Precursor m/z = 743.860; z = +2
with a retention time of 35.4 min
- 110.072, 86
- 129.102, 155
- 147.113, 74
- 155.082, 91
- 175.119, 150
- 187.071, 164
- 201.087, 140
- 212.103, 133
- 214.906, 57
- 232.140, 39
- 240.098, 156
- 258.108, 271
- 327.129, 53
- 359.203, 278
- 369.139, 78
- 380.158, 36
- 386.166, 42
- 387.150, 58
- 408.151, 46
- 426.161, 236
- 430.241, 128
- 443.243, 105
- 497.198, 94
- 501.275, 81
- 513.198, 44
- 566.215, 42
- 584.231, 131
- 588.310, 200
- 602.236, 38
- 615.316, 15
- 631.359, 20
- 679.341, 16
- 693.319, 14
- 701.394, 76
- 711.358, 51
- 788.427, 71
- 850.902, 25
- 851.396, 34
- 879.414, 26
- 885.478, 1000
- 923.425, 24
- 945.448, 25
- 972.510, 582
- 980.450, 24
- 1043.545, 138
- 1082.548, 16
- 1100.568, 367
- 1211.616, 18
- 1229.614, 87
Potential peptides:
1. EGAEGASPSLSAAPSR: very high, 99%
Chemical formula: C60H99N19O25
Cleavages seen: 14 of 15
Neutral mass: 1485.705 Da
Residues the ladder does not order: P14-S15
Peak annotations:
- 110.072, 86 ?
- 129.102, 155 ?
- 147.113, 74 ?
- 155.082, 91 ?
- 175.119, 150 y1+
- 187.071, 164 b2+
- 201.087, 140 int(AE)
- 212.103, 133 ?
- 214.906, 57 ?
- 232.140, 39 ?
- 240.098, 156 b3-H2O+
- 258.108, 271 b3+
- 327.129, 53 ?
- 359.203, 278 y3+
- 369.139, 78 b4-H2O+
- 380.158, 36 ?
- 386.166, 42 ?
- 387.150, 58 b4+
- 408.151, 46 ?
- 426.161, 236 b5-H2O+
- 430.241, 128 y4+
- 443.243, 105 y9++
- 497.198, 94 b6-H2O+
- 501.275, 81 y5+
- 513.198, 44 ?
- 566.215, 42 ?
- 584.231, 131 b7-H2O+
- 588.310, 200 y6+
- 602.236, 38 b7+
- 615.316, 15 y13++
- 631.359, 20 ?
- 679.341, 16 y15++
- 693.319, 14 ?
- 701.394, 76 y7+
- 711.358, 51 ?
- 788.427, 71 y8+
- 850.902, 25 ?
- 851.396, 34 ?
- 879.414, 26 ?
- 885.478, 1000 y9+
- 923.425, 24 ?
- 945.448, 25 ?
- 972.510, 582 y10+
- 980.450, 24 ?
- 1043.545, 138 y11+
- 1082.548, 16 y12-H2O+
- 1100.568, 367 y12+
- 1211.616, 18 ?
- 1229.614, 87 y13+

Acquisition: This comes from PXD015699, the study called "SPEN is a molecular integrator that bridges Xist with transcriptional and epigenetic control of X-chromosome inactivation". The sample is from Mus musculus. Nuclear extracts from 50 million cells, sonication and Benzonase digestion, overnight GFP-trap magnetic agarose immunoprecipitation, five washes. The proteins underwent trypsin digestion. Spectra were recorded on Q Exactive HF-X using HCD fragmentation.